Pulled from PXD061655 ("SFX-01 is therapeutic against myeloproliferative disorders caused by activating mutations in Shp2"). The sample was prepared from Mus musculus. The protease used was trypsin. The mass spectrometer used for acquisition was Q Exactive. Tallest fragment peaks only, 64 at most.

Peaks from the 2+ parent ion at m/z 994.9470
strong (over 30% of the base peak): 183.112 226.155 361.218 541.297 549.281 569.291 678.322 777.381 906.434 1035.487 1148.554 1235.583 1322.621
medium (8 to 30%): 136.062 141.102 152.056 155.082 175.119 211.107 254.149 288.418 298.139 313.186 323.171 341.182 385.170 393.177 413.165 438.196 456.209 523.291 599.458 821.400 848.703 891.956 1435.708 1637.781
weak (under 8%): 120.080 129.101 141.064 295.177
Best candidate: AS(ph)LSDLSSLEEVEGMSVR
Confidence: moderate
Competing matches: ASLS(ph)DLSSLEEVEGMSVR (very weak)
The fragments leave the site open.
Measured neutral mass: 1987.879 Da
Peak assignments (top candidate): y1+ at 175.119, y3+ at 361.218, y5+ at 549.281, y6+ at 678.322, y7+ at 777.381, y8+ at 906.434, y9+ at 1035.487, y10+ at 1148.554, y11+ at 1235.583, y12+ at 1322.621, y13+ at 1435.708, y15+ at 1637.781, b2-H3PO4+ at 141.064, b3-H3PO4+ at 254.149, b4-H3PO4+ at 341.182, b5-H3PO4+ at 456.209, b6-H3PO4+ at 569.291